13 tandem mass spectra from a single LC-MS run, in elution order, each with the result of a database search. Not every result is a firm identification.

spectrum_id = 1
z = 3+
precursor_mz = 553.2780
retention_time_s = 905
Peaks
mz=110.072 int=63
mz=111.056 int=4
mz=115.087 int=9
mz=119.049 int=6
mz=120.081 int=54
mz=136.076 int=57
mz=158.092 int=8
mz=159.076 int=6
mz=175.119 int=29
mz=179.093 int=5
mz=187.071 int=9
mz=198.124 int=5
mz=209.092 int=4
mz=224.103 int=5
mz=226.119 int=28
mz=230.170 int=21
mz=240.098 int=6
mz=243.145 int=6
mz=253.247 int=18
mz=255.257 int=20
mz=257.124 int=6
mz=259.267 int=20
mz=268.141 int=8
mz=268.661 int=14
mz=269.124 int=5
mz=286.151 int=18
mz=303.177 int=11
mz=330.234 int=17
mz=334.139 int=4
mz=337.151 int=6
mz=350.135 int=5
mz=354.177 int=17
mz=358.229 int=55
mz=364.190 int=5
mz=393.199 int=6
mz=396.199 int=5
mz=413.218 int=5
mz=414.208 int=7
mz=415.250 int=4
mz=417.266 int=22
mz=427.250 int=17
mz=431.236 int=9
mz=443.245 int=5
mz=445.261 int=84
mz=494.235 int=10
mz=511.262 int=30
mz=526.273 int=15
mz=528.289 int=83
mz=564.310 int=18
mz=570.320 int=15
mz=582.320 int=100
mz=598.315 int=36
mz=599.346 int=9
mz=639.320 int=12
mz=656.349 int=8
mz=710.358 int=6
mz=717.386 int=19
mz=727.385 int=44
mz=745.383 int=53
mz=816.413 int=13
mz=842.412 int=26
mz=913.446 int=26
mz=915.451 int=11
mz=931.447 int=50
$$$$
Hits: {"(tmt)-QSH(ox)FADAQPQQR": "50%"}
Identified fragments: b2 445.261, y4 528.289, immonium H 110.072, b1 358.229, immonium F 120.081, b4 745.383, b6 931.447, y6 727.385, b3 598.315, y4-NH3 511.262, y1 175.119, internal QP 226.119, y7 842.412, y8 913.446, a2 417.266, tag ion 230.170, a4 717.386, y2-NH3 286.151, y9+++ 354.177, a1 330.234, b2-H2O 427.250, a3 570.320, b5 816.413, y5-NH3 639.320, y2 303.177, y3 431.236, internal AD 187.071, y1-NH3 158.092, y5 656.349, y3-NH3 414.208, internal QQ 257.124, y6-NH3 710.358, internal AD-CO 159.076, internal QP-CO 198.124, internal FAD 334.139

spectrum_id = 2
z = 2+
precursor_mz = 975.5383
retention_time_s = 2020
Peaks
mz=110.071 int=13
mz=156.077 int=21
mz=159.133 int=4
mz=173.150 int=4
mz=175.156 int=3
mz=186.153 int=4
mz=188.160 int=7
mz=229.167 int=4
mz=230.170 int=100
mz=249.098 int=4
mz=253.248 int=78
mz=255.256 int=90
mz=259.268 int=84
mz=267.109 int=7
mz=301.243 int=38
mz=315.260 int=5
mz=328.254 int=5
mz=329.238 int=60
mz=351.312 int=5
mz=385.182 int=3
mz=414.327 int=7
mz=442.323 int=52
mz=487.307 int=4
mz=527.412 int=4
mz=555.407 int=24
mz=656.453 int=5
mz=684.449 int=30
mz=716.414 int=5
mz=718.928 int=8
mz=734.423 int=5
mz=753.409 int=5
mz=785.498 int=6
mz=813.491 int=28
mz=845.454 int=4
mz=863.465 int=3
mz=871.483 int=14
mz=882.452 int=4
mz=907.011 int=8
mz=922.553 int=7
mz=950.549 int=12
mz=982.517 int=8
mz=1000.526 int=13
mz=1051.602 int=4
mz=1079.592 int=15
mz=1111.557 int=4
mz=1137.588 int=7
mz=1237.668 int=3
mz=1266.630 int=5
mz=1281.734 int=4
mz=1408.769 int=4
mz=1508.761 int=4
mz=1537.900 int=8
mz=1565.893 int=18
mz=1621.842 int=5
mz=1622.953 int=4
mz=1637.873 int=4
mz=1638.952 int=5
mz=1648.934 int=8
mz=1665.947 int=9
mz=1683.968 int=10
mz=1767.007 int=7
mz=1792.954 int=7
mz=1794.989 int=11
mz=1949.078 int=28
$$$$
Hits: {"(tmt)-VLLEEHEK(tmt)ETQH": "99%"}
Mods: a TMT 6/10/11-plex tag on the N-terminus and a TMT 6/10/11-plex tag on K8
Error: -0.2 ppm
Identified fragments: tag ion 230.170, b1 329.238, b2 442.323, a1 301.243, b4 684.449, b5 813.491, b3 555.407, y1 156.077, b9 1565.893, b7 1079.592, y5 871.483, immonium H 110.071, y6 1000.526, b6 950.549, b11 1794.989, y6-H2O 982.517, a9 1537.900, b8++ 718.928, b10-H2O 1648.934, a6 922.553, a11 1767.007, y2-NH3 267.109, a2 414.327, y7 1137.588, a5 785.498, y11 1621.842, y8 1266.630, internal EHEK(tmt) 753.409, a4 656.453, internal K(tmt)ETQ 716.414, internal EK(tmt) 487.307, a3 527.412, y10 1508.761, a7 1051.602, y3 385.182

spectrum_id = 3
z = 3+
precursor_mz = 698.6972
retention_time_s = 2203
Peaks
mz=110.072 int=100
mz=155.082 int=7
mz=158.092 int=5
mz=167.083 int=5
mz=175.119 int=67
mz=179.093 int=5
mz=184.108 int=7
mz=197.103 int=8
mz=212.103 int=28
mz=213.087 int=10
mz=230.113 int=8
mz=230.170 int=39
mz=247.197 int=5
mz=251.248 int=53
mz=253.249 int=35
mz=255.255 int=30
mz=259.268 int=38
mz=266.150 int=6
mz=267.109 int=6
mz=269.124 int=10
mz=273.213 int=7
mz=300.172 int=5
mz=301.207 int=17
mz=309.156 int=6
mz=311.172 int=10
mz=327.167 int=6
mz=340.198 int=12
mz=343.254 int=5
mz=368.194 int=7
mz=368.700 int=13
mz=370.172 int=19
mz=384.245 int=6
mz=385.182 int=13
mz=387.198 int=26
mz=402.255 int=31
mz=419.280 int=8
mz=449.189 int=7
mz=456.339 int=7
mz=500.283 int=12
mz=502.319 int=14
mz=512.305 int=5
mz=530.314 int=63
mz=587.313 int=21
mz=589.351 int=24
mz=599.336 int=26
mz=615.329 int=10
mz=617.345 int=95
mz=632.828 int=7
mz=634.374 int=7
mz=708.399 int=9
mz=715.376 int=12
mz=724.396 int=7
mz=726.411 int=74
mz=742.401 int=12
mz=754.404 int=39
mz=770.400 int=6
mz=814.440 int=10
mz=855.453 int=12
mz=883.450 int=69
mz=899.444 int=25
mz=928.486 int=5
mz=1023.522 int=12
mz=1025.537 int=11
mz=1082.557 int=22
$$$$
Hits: no confident match

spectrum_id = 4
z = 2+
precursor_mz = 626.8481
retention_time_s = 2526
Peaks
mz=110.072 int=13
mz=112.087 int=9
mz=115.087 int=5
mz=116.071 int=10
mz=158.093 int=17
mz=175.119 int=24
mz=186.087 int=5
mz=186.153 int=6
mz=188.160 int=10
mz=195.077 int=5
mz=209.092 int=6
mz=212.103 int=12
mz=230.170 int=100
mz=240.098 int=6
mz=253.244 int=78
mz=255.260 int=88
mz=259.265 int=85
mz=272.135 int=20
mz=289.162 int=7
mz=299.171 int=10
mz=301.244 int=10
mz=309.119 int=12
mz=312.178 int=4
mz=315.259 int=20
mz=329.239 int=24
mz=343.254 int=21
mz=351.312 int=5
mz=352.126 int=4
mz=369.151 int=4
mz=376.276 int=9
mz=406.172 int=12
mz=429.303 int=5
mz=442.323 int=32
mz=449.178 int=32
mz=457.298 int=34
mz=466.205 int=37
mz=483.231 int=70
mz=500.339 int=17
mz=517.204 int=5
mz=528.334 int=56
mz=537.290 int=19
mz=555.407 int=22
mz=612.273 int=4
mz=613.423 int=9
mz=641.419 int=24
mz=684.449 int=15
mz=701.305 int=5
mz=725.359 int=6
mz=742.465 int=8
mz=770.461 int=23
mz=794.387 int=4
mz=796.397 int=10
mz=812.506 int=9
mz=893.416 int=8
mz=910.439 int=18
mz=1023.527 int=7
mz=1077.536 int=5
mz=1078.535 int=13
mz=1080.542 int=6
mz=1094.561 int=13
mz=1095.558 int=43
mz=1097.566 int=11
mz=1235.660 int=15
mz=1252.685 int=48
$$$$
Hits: {"(tmt)-LNALEPD(-h2o)NR": "90%"}
Mods: a TMT 6/10/11-plex tag on the N-terminus and dehydration on D7
Error: +3.4 ppm
Species: Pisum sativum
Identified fragments: tag ion 230.170, y4 483.231, b3 528.334, parent 1252.685, y4-NH3 466.205, b2 457.298, y1 175.119, b4 641.419, b5 770.461, b1 343.254, a1 315.259, y2-NH3 272.135, y8 910.439, a3 500.339, y1-NH3 158.093, internal PD(-h2o)N 309.119, y7 796.397, internal NAL 299.171, a4 613.423, immonium R-NH3 112.087, y8-NH3 893.416, a5 742.465, y2 289.162, y6 725.359, a2 429.303, y3-NH3 369.151, y5 612.273

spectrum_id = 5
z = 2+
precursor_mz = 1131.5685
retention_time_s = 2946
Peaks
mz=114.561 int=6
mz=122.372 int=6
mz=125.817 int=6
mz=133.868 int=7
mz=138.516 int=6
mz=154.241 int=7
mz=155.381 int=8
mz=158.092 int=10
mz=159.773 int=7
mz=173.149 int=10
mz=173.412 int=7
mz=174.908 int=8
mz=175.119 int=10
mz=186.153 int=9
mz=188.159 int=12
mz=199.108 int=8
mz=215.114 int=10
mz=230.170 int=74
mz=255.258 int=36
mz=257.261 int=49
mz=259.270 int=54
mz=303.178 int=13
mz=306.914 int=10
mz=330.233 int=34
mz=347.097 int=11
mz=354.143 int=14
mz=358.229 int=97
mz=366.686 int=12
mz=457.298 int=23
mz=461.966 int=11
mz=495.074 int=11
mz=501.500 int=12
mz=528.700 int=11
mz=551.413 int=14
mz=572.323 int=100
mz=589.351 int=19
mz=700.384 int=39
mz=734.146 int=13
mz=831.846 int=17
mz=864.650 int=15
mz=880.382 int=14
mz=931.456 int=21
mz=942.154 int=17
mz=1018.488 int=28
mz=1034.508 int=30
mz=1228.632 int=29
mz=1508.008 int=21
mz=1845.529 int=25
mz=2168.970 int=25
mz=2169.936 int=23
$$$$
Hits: {"(tmt)-QVDQYGNPISGGGGLTGEAGR": "90%"}
Mods: a TMT 6/10/11-plex tag on the N-terminus
Error: -0.7 ppm
Identified fragments: b3 572.323, b1 358.229, tag ion 230.170, b4 700.384, a1 330.233, b7 1034.508, y14 1228.632, y12 1018.488, b2 457.298, y11 931.456, y3 303.178, y1-NH3 158.092, y2-NH3 215.114, y1 175.119

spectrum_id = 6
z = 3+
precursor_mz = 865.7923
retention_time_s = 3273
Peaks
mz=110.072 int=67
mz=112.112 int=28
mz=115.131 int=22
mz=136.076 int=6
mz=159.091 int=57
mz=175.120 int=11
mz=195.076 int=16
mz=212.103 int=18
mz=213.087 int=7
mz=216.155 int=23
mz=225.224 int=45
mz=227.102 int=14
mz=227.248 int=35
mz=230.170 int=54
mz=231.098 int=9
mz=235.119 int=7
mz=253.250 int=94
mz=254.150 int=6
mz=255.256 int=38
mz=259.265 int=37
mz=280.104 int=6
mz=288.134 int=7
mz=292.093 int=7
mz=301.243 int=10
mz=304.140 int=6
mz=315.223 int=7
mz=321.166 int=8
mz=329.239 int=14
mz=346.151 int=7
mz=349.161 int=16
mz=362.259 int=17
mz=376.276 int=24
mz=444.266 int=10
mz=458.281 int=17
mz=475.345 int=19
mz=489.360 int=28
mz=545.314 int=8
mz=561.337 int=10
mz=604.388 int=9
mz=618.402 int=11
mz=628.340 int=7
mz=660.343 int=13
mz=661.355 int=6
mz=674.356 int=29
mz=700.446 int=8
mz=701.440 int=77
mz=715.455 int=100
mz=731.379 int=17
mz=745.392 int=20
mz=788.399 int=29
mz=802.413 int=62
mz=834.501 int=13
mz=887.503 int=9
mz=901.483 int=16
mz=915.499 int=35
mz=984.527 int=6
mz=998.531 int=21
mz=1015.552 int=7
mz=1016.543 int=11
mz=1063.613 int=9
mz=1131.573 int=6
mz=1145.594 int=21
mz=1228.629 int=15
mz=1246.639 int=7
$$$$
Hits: {"(tmt)-VESEAGLTETWNPNHPDLK(tmt)": "75%"}
Identified fragments: y4 701.440, immonium H 110.072, b6 802.413, immonium W 159.091, tag ion 230.170, b7 915.499, b4 674.356, y2 489.360, y1 376.276, b9 1145.594, b8-H2O 998.531, b5 745.392, b2 458.281, internal PNH 349.161, b10-H2O 1228.629, b1 329.239, b8 1016.543, a1 301.243, y3 604.388, a7 887.503, b3 545.314, b10 1246.639

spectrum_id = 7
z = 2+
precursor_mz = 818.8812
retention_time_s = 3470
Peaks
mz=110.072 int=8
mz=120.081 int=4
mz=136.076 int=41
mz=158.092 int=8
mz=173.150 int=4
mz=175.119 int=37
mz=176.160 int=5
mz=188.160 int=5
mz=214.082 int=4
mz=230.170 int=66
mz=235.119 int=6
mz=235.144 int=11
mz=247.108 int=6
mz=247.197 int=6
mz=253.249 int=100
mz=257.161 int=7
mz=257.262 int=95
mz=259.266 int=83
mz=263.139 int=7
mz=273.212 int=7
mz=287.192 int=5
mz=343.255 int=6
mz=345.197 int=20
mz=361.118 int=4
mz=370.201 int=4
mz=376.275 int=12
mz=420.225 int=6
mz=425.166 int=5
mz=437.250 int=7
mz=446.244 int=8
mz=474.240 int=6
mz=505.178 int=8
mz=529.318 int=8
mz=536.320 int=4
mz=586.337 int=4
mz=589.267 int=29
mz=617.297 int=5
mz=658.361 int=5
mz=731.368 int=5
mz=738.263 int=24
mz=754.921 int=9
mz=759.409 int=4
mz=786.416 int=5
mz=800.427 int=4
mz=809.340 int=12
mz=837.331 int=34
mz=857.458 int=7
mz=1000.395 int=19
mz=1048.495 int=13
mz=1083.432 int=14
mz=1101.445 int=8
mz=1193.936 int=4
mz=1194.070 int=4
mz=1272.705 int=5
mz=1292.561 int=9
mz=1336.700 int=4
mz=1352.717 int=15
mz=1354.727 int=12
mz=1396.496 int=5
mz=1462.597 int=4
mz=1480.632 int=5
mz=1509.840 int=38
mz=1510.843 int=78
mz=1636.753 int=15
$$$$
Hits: {"[+229.1629]-DEDC[+45.9877]VYTVYVR": "90%"}
Identified fragments: tag ion 230.170, immonium Y 136.076, y1 175.119, b5 837.331, b3 589.267, b4 738.263, b1 345.197, b6 1000.395, parent 1636.753, b7-H2O 1083.432, y8 1048.495, a5 809.340, y10 1292.561, a2 446.244, y1-NH3 158.092, b7 1101.445, y2-NH3 257.161, y3 437.250, y3-NH3 420.225, b2 474.240, y4 536.320, y6 800.427

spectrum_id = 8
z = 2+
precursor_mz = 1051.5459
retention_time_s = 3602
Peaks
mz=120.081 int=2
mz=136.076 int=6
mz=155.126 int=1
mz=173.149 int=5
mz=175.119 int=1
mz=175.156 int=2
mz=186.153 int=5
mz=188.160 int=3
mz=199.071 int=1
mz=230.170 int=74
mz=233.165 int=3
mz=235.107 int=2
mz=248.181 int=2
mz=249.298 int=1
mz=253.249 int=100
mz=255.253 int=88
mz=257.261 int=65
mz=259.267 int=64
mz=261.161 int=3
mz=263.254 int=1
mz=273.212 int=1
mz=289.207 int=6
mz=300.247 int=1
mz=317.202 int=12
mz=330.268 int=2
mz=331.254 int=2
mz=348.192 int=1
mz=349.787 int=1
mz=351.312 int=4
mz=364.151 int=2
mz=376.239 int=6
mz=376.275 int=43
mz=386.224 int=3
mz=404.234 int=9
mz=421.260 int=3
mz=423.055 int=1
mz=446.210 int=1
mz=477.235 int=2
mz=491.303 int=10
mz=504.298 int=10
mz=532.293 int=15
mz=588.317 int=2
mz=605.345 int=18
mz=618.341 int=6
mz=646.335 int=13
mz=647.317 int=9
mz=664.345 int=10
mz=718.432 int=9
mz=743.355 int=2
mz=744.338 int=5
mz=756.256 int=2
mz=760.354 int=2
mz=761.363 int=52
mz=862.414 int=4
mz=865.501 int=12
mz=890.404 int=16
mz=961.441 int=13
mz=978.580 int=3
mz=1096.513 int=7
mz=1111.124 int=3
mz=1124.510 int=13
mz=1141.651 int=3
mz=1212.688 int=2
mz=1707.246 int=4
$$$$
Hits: {"(tmt)-SSQNN(deam)EAYLFINDK(tmt)": "95%", "(tmt)-SSQN(deam)NEAYLFINDK(tmt)": "5%"}
The fragments leave the site open.
Mods: a TMT 6/10/11-plex tag on the N-terminus, deamidation on N5 and a TMT 6/10/11-plex tag on K14
Error: +1.9 ppm
Species: Pisum sativum
Identified fragments for the first candidate: tag ion 230.170, b5 761.363, y1 376.275, y3 605.345, b6 890.404, b3 532.293, b7 961.441, b8 1124.510, b4 646.335, b1 317.202, y5 865.501, a3 504.298, y2 491.303, b2 404.234, y4 718.432, a8 1096.513, a1 289.207, a4 618.341, immonium Y 136.076, a2 376.239, b5-NH3 744.338, a6 862.414, b2-H2O 386.224, y6 978.580, y7 1141.651, y8 1212.688, internal EAY 364.151, y3-NH3 588.317, b5-H2O 743.355, immonium F 120.081, internal EAYL 477.235, internal AYL 348.192

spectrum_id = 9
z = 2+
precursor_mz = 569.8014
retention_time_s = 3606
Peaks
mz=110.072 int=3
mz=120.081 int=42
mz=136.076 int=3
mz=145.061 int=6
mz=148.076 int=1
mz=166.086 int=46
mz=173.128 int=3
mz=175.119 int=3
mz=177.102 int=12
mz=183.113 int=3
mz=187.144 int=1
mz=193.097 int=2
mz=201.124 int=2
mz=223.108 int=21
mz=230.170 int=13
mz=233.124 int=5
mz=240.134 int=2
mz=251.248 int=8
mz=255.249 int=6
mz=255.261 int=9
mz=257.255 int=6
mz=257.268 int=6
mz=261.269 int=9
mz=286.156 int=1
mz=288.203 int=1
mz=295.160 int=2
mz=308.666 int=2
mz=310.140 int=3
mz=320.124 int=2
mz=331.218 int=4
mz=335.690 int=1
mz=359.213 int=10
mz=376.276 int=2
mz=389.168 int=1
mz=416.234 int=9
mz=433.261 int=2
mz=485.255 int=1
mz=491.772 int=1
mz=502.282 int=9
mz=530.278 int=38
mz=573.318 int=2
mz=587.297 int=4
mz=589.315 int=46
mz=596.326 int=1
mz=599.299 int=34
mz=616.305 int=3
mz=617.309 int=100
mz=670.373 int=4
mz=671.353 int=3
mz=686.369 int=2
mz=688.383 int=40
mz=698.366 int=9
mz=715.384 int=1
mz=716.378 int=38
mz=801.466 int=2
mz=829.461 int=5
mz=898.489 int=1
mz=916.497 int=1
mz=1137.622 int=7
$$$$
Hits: {"(tmt)-EGNSVLSGF": "99%"}
Mods: a TMT 6/10/11-plex tag on the N-terminus
Error: +1.2 ppm
Identified fragments: b4 617.309, y1 166.086, a4 589.315, immonium F 120.081, a5 688.383, b3 530.278, b5 716.378, b4-H2O 599.299, y2 223.108, tag ion 230.170, b1 359.213, b2 416.234, a3 502.282, b5-H2O 698.366, internal SG 145.061, b6 829.461, a1 331.218, internal LS-CO 173.128, y3 310.140, internal LS-H2O 183.113, internal LS 201.124, a6 801.466, b7-H2O 898.489, b7 916.497, y1-H2O 148.076

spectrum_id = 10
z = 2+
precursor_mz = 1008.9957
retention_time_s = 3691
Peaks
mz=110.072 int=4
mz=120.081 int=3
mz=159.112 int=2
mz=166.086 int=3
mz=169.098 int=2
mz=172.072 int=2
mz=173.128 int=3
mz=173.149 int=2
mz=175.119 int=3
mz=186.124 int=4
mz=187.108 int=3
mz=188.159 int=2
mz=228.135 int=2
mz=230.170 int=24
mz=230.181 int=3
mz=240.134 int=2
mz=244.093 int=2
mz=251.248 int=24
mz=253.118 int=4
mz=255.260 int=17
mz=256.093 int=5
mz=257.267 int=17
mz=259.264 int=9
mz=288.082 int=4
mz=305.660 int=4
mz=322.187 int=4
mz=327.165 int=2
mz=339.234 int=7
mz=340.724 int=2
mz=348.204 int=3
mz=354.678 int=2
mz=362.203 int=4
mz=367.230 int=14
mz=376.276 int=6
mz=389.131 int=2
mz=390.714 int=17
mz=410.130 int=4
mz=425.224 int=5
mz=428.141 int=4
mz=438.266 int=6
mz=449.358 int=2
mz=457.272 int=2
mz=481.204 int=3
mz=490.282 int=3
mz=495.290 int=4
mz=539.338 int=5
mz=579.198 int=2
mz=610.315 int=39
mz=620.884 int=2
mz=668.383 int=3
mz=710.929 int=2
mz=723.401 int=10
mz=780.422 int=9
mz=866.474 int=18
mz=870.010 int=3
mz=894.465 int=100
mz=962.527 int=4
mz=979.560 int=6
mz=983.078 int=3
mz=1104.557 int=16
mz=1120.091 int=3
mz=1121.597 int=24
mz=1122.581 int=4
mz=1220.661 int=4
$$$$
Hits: {"(tmt)-HAGDLGNINVGDDGTVSF": "99%"}
Mods: a TMT 6/10/11-plex tag on the N-terminus
Error: +0.8 ppm
Species: Pisum sativum
Identified fragments: b7 894.465, b4 610.315, tag ion 230.170, b9 1121.597, a7 866.474, b9-NH3 1104.557, b1 367.230, b5 723.401, b6 780.422, a1 339.234, b2 438.266, y2 253.118, b10 1220.661, immonium H 110.072, internal GDD 288.082, b3 495.290, y1 166.086, internal VS 187.108, immonium F 120.081, internal DDGT 389.131, internal AGD 244.093, internal NI 228.135, internal GN 172.072, internal VS-H2O 169.098, internal VS-CO 159.112

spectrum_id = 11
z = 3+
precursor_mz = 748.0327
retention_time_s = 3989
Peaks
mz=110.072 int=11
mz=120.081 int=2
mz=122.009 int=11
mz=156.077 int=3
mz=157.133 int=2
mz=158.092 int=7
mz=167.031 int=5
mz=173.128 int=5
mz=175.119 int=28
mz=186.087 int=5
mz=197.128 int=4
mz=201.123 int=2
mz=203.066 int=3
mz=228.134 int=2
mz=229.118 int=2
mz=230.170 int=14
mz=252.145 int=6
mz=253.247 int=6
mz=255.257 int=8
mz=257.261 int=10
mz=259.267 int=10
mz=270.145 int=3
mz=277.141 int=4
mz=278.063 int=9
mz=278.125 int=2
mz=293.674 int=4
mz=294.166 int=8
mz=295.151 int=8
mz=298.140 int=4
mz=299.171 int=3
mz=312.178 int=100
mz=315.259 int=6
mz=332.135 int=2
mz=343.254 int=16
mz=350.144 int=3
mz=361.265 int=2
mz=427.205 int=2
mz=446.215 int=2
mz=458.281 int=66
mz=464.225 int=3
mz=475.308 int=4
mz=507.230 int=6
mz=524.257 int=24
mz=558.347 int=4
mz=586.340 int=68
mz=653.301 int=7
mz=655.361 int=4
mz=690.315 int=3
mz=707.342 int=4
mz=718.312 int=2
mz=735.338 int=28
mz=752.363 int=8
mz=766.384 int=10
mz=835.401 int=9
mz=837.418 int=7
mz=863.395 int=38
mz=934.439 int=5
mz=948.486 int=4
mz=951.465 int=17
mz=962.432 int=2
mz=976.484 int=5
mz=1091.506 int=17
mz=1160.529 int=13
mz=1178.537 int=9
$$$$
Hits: {"[+229.1629]-LN[+0.9840]QC[+45.9877]QLDSINALEPDHR": "90%"}
Identified fragments: y2 312.178, b3 586.340, b2 458.281, b5 863.395, b4 735.338, y1 175.119, y4 524.257, y8 951.465, b7 1091.506, b1 343.254, tag ion 230.170, b8-H2O 1160.529, immonium H 110.072, y6 766.384, b8 1178.537, a5 835.401, internal QC[+45.9877] 278.063, y2-NH3 295.151, y2-H2O 294.166, y1-NH3 158.092, y7 837.418, y5 653.301, y4-NH3 507.230, a1 315.259, b6 976.484, internal SI-CO 173.128, internal NA 186.087, y8-NH3 934.439, a6 948.486, a4 707.342, a3 558.347, internal INA 299.171, internal PDH 350.144, internal DS 203.066, internal LD 229.118, b4-NH3 718.312, internal SI 201.123, internal IN 228.134, y3 427.205

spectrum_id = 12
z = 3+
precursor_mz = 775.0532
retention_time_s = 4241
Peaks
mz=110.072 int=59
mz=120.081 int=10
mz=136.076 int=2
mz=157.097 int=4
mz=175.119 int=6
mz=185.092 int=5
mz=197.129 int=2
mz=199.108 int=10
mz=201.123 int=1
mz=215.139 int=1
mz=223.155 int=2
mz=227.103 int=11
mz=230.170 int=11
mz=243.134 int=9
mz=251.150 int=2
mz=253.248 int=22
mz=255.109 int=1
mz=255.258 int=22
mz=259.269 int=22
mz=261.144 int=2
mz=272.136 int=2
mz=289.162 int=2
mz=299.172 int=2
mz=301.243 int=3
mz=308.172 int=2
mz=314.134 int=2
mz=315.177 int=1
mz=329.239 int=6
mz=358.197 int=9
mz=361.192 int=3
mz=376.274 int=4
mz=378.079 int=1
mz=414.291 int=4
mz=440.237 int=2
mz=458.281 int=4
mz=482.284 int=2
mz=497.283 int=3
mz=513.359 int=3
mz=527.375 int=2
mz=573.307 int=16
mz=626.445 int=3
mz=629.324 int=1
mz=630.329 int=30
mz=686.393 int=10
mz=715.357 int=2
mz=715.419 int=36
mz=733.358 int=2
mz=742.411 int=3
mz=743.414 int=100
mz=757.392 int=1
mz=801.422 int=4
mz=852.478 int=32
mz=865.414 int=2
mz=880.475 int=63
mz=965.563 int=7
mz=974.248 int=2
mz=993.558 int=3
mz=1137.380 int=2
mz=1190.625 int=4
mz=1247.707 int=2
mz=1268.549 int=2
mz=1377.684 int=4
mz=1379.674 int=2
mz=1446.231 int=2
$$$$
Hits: {"(tmt)-VEDGLHIISPELQEEEEQ": "60%"}
Identified fragments: b5 743.414, b6 880.475, immonium H 110.072, a5 715.419, a6 852.478, b4 630.329, b3 573.307, tag ion 230.170, internal PE 227.103, internal PE-CO 199.108, internal EL 243.134, a7 965.563, b1 329.239, internal SP 185.092, internal SP-CO 157.097, b2 458.281, b7 993.558, a1 301.243, b7++ 497.283, internal GLH 308.172, internal LH 251.150, internal LH-CO 223.155, internal SPE 314.134, internal EL-CO 215.139, internal IS 201.123

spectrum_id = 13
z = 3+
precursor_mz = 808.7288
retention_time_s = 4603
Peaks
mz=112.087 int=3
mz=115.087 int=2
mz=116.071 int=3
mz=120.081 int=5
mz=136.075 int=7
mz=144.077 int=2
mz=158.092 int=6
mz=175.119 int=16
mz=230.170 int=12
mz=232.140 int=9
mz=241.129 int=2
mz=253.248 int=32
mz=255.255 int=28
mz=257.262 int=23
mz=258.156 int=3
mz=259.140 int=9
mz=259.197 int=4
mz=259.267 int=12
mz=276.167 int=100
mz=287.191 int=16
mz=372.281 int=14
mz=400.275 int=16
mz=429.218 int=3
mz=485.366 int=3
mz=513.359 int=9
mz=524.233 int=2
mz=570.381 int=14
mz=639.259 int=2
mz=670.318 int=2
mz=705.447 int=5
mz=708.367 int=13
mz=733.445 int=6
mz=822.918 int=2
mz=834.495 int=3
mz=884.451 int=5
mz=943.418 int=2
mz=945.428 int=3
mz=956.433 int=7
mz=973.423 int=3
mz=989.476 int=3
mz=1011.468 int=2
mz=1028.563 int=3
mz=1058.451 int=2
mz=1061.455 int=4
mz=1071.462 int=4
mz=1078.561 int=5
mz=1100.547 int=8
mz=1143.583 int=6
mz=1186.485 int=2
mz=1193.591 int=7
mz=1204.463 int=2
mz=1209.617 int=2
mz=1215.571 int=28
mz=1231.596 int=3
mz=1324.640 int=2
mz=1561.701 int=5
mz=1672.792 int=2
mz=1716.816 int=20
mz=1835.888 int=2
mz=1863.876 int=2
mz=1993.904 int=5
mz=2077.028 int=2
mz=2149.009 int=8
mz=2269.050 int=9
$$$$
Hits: {"(tmt)-GILGYTEDDVVSTDFIGDTR with a sodium ion in place of a proton (+21.982 Da) (unlocalised)": "90%"}
Identified fragments: y2 276.167, b9 1215.571, b14 1716.816, y1 175.119, b2 400.275, b1 287.191, a2 372.281, b4 570.381, y6 708.367, tag ion 230.170, b3 513.359, y2-NH3 259.140, b8 1100.547, b18 2149.009, immonium Y 136.075, b5 733.445, y1-NH3 158.092, a5 705.447, immonium F 120.081, a1 259.197, immonium R-NH3 112.087, y2-H2O 258.156, b6 834.495, a3 485.366, y11 1209.617, y9 1011.468, y12 1324.640, b15 1863.876, a15 1835.888

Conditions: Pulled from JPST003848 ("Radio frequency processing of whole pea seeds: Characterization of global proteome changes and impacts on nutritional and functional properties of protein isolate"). Organism: Lathyrus oleraceus subsp. oleraceus. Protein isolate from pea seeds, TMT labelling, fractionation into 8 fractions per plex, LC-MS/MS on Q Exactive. The sample: material: seed protein isolate. Proteolysis: trypsin. The instrument used was Q Exactive.